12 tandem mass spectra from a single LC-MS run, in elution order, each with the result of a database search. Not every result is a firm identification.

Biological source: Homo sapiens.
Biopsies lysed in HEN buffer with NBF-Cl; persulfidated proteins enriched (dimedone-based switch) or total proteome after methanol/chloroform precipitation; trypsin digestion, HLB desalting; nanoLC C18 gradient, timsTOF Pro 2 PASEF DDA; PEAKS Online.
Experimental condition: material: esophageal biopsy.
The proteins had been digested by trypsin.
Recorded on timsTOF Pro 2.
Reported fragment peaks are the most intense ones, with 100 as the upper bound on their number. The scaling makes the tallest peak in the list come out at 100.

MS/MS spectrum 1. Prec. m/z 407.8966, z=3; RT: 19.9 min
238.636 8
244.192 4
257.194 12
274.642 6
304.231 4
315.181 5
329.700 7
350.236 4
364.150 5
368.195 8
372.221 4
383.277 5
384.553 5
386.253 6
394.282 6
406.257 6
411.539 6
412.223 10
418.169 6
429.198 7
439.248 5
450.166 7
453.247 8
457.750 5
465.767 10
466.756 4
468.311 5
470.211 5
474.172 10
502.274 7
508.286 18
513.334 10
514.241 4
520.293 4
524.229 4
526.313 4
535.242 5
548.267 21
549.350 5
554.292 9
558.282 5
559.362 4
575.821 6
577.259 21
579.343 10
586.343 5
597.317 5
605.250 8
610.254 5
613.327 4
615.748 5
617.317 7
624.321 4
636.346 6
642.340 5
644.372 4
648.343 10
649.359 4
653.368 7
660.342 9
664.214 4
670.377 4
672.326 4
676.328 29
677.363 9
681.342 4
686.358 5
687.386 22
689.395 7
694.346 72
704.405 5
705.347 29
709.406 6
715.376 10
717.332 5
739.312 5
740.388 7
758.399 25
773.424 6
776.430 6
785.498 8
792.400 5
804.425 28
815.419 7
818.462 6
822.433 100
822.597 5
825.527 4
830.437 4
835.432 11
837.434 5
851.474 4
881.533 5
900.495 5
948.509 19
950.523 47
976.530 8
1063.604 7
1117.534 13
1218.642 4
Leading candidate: ASIKKGEDFVK - 99%
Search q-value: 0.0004
Protein: Malate dehydrogenase, mitochondrial (MDH2, P40926)
Protein positions: 325-335
Interpreted peaks:
466.756: y8-18^2
508.286: y4
575.821: y10^2
676.328: y6-18
694.346: y6
804.425: y7-18
822.433: y7
950.523: y8
1063.604: y9

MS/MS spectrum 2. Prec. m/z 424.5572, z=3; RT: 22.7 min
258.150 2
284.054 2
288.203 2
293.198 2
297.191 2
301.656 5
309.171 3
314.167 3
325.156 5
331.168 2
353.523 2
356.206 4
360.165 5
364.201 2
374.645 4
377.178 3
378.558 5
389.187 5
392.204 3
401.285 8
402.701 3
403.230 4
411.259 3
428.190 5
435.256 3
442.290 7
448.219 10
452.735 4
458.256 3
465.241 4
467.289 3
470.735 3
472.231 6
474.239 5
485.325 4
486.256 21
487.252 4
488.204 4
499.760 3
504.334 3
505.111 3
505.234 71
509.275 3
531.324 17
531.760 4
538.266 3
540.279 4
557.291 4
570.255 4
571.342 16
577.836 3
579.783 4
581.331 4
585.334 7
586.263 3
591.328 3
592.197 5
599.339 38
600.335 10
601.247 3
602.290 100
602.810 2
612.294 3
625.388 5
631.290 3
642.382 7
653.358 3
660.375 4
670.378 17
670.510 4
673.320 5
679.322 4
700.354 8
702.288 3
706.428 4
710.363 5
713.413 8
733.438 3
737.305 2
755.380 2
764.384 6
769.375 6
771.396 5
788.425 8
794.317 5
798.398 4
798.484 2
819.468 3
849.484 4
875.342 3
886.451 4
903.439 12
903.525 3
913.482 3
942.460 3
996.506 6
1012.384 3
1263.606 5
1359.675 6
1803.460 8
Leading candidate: KEVELAPGASDR - 99%
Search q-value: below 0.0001
Protein: Protein-glutamine gamma-glutamyltransferase K (TGM1, P22735)
Protein positions: 634-645
Interpreted peaks:
377.178: y3
448.219: y4
486.256: b4
488.204: y5-17
505.234: y5
540.279: b11-18^2
571.342: a5
581.331: b5-18
599.339: b5
602.290: y6
642.382: a6
653.358: b6-17
670.378: b6
673.320: y7
769.375: y8-17
996.506: y10-18

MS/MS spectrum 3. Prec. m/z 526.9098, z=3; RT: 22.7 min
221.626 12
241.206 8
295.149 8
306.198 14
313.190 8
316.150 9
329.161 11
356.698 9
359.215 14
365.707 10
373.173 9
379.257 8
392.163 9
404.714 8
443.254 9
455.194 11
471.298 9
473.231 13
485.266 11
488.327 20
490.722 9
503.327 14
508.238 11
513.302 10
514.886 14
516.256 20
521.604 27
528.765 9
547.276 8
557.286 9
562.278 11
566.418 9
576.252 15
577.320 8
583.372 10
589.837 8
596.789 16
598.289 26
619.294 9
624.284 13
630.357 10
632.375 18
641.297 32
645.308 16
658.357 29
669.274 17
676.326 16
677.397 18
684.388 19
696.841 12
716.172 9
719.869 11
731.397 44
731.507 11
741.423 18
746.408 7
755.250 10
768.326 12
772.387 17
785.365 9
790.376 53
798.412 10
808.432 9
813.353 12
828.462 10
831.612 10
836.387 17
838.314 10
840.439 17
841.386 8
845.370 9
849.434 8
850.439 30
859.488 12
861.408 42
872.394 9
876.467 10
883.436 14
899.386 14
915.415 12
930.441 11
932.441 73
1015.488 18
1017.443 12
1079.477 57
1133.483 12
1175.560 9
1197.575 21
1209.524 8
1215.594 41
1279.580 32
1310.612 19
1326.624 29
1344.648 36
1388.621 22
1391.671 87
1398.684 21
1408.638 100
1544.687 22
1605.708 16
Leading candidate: AVESLM[Oxidation]AANEEKDR - 90%
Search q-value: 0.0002
Protein: Liprin-beta-1 (PPFIBP1, Q86W92)
Protein positions: 311-324
Interpreted peaks:
316.150: int. VES
373.173: int. EKD
547.276: y4
596.789: y10^2
645.308: b12^2
676.326: y5
790.376: y6
861.408: y7
915.415: y8-17
932.441: y8
1079.477: y9
1215.594: y11-64
1279.580: y11
1344.648: y12-64
1408.638: y12

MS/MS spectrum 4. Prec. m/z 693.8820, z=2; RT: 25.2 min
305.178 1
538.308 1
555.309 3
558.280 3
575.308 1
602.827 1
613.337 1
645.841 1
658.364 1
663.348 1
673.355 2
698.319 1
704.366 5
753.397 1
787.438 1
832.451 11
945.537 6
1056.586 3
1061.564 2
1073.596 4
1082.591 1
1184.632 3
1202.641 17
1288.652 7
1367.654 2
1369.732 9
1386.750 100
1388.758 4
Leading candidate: AIEQLKEQAATGK - 99%
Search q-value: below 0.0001
Protein: Eukaryotic translation initiation factor 2A (EIF2A, Q9BY44)
Protein positions: 546-558
Interpreted peaks:
305.178: y3
555.309: b5
558.280: y6-17
575.308: y6
658.364: y12^2
704.366: y7
832.451: y8
945.537: y9
1056.586: y10-17
1073.596: y10
1082.591: b10
1184.632: y11-18
1202.641: y11
1386.750: p

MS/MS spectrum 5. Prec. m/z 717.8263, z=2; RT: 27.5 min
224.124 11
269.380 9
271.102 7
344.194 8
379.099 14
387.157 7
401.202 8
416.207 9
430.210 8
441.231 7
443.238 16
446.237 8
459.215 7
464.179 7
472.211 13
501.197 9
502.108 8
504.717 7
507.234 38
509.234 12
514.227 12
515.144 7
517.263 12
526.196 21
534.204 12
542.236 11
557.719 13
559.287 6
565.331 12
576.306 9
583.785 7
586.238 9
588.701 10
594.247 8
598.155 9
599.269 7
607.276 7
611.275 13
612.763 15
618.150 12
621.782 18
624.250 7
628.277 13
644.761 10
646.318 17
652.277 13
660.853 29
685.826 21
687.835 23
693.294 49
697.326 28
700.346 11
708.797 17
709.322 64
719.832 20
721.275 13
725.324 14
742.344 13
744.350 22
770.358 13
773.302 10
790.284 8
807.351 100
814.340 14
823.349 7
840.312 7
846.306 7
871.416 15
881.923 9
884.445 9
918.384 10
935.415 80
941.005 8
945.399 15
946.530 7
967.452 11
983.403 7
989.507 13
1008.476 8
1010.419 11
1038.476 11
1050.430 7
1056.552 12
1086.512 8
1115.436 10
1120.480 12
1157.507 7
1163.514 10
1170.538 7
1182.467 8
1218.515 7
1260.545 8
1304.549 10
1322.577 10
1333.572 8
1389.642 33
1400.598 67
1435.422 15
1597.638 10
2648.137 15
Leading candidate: LSNNAQNWGM[Oxidation]QR - 99%
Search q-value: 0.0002
Protein: Bifunctional 3'-phosphoadenosine 5'-phosphosulfate synthase 1 (PAPSS1, O43252)
Protein positions: 13-24
Interpreted peaks:
443.238: y4-64
507.234: y4
611.275: b6-17
652.277: y11-18^2
685.826: p-64^2
709.322: p-17^2
725.324: b7-17
742.344: b7
807.351: y6
871.416: y7-64
918.384: y7-17
935.415: y7
967.452: b9-18
1115.436: b10-17
1120.480: y9
1170.538: y10-64
1260.545: b11
1304.549: y11-17

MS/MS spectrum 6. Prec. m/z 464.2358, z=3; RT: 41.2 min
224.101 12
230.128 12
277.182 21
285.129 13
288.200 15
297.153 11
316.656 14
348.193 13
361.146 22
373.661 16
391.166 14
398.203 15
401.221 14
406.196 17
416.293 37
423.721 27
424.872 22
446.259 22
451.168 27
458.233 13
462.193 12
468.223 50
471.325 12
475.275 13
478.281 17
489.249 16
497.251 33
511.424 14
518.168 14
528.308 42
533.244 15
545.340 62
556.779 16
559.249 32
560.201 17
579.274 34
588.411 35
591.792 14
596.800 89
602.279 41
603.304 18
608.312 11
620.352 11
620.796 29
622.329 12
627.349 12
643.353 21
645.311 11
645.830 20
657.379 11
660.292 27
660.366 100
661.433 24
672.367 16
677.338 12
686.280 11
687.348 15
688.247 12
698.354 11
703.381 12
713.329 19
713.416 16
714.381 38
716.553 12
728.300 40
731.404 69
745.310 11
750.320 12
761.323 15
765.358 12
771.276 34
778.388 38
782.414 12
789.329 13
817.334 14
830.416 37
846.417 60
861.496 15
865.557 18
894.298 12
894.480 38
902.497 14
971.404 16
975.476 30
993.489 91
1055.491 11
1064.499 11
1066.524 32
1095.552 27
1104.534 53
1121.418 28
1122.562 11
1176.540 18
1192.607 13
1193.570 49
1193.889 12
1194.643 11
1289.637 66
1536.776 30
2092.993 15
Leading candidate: TPAQMYPGPTVTK - 60%
Interpreted peaks:
398.203: b4
458.233: p-18^3
497.251: y9^2
528.308: y5-17
545.340: y5
596.800: y11^2
975.476: y9-18
993.489: y9
1104.534: y10-17
1192.607: y11
1289.637: y12

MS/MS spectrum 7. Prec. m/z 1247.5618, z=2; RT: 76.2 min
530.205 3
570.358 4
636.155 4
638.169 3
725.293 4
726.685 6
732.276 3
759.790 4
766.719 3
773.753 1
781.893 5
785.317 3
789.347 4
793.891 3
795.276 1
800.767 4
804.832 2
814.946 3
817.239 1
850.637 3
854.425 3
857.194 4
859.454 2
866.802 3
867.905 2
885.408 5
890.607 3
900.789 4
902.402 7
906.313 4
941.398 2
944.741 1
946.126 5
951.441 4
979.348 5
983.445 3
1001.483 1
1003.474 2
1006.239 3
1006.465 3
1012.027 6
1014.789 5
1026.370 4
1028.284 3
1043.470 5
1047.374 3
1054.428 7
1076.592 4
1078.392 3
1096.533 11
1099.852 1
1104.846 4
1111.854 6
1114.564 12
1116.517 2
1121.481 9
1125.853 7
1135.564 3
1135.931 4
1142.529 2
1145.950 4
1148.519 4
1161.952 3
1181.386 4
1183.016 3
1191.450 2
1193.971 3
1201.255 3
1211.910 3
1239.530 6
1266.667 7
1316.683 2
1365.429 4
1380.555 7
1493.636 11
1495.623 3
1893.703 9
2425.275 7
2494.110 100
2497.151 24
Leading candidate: SEEVNETLVIPTEEAEM[Oxidation]EESGR - 60%
Interpreted peaks:
902.402: b8
1001.483: b9
1096.533: b10-18
1114.564: b10
1380.555: y12
1493.636: y13
2494.110: p

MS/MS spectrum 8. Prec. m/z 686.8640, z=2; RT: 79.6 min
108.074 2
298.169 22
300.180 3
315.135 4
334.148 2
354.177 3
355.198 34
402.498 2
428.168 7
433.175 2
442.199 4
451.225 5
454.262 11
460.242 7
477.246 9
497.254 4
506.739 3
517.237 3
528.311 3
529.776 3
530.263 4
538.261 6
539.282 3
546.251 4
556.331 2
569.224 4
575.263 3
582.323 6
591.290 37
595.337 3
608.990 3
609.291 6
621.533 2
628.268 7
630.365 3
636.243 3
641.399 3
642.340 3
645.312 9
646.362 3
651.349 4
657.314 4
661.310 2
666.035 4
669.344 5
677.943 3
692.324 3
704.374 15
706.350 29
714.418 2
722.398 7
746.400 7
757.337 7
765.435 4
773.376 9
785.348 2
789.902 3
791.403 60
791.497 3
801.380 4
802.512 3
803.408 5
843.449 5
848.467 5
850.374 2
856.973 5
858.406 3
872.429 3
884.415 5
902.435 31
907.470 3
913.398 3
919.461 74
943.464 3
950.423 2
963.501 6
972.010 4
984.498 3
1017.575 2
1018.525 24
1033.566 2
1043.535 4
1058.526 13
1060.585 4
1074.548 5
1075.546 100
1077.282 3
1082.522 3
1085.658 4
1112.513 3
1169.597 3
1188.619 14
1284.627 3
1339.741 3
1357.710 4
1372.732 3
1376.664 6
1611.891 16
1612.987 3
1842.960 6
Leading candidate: KEPVAGSPFERR - 80%
Interpreted peaks:
355.198: b3
451.225: y8-18^2
454.262: b4
460.242: y8^2
530.263: int. PFER
582.323: b6
591.290: b11-17^2
651.349: b7-18
669.344: b7
704.374: y5
791.403: y6
902.435: y8-17
919.461: y8
1018.525: y9

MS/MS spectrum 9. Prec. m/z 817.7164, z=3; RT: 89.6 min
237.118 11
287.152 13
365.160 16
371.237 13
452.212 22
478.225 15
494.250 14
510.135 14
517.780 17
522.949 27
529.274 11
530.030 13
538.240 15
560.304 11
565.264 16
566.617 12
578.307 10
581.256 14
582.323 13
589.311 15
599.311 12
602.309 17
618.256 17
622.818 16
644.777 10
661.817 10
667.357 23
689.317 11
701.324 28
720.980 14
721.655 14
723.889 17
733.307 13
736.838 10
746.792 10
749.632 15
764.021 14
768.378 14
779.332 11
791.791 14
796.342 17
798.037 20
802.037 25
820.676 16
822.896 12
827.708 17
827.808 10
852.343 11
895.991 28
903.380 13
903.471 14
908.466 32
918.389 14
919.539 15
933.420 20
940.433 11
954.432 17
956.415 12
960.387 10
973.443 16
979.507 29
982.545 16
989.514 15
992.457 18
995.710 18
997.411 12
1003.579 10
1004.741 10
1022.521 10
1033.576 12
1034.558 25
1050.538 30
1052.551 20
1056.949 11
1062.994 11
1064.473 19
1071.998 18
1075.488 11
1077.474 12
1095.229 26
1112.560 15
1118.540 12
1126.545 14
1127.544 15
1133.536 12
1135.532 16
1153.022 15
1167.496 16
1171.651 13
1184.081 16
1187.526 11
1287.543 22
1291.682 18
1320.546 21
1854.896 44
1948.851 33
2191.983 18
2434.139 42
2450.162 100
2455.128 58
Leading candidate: QAADQM[Oxidation]KNQEQLAAELAEFTAK - 90%
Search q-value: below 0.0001
Protein: Radixin (RDX, P35241)
Protein positions: 406-427
Interpreted peaks:
452.212: b8^2
582.323: y11^2
644.777: b11^2
701.324: b12^2
736.838: b13^2
822.896: y15-18^2
903.380: b8
908.466: y8
979.507: y9
1050.538: y10
1126.545: y20^2
1153.022: b21^2
1291.682: y12

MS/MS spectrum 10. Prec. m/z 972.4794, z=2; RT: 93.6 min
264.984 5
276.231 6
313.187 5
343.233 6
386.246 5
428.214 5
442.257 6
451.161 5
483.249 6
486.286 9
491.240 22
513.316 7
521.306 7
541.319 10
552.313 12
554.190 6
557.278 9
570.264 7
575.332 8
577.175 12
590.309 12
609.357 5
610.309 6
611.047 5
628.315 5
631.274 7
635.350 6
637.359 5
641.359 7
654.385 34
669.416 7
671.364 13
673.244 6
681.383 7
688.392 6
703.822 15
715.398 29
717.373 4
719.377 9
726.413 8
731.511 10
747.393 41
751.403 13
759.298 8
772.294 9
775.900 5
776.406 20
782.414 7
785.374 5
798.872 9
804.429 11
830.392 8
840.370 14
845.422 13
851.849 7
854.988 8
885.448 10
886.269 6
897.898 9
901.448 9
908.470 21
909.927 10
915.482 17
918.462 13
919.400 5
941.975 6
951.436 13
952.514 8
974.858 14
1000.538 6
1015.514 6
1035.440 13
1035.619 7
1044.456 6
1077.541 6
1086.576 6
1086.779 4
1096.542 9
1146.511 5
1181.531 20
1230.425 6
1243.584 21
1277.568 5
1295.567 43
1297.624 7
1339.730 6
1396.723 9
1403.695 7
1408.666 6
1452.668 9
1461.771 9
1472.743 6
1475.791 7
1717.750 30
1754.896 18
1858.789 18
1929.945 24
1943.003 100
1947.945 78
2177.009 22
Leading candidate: [Acetyl]-M[Oxidation]FGGPGPGVLGAQGM[Oxidation]AGPLR - 90%
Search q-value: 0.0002
Protein: Protein FAM83C (FAM83C, Q9BQN1)
Protein positions: 1-20
Interpreted peaks:
451.161: b4
513.316: y5
715.398: y16-64^2
717.373: y7
747.393: y16^2
759.298: b8
775.900: y17^2
804.429: y18^2
840.370: b9-18
845.422: y8
1086.576: y11
1339.730: y14
1396.723: y15
1754.896: y19

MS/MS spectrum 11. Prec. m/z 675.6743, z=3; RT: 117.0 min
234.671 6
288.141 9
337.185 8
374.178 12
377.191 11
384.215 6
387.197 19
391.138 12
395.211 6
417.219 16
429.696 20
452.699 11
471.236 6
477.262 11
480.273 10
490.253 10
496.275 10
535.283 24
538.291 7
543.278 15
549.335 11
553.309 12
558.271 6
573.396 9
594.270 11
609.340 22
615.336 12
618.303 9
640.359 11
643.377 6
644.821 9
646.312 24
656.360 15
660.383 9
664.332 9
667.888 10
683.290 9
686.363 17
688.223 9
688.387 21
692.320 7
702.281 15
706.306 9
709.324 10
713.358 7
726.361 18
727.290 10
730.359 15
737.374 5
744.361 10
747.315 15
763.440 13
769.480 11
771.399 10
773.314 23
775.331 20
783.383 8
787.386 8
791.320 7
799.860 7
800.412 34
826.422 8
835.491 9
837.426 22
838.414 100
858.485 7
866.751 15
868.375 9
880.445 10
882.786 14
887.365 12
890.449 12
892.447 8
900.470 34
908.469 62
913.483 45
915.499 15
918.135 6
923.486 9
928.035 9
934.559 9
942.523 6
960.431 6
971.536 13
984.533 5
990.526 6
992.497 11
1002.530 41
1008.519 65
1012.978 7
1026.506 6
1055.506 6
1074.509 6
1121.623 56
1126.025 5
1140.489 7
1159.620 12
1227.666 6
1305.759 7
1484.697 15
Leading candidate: EGTIGDM[Oxidation]AILGITESFQVK - 90%
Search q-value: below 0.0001
Protein: T-complex protein 1 subunit beta (CCT2, P78371)
Protein positions: 482-500
Interpreted peaks:
609.340: y11-17^2
702.281: b7-18
737.374: y6
773.314: b8-18
791.320: b8
838.414: y7
990.526: y9-18
1008.519: y9
1074.509: b11
1121.623: y10
1305.759: y12

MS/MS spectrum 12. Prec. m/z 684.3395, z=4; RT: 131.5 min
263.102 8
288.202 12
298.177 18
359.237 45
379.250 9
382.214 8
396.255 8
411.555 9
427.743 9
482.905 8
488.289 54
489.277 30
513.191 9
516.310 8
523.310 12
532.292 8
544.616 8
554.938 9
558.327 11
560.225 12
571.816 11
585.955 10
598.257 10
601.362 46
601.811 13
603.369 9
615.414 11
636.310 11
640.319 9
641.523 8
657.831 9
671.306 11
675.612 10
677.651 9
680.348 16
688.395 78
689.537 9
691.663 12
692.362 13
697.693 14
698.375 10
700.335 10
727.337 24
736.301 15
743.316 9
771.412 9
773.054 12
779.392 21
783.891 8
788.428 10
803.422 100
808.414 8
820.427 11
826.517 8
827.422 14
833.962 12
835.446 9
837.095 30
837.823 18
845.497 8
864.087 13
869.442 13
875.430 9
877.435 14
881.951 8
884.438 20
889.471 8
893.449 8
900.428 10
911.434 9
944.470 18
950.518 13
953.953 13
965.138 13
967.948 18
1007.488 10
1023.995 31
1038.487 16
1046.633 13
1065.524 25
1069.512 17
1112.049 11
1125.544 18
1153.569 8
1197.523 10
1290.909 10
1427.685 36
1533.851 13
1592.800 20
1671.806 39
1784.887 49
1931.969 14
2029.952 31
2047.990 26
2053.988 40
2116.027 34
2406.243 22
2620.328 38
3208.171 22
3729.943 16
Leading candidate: LNTAEDAKDVIKEIEDFDSLEALR - 90%
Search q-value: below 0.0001
Protein: Ran GTPase-activating protein 1 (RANGAP1, P46060)
Protein positions: 32-55
Interpreted peaks:
288.202: y2
359.237: y3
382.214: b4-18
488.289: y4
601.362: y5
688.395: y6
697.693: y18^3
803.422: y7
835.446: b15^2
884.438: b16-17^2
1023.995: b18^2
1065.524: y9
1153.569: b11-17
1784.887: b16
1931.969: b17
2029.952: b18-17
2116.027: b19-18
2406.243: y21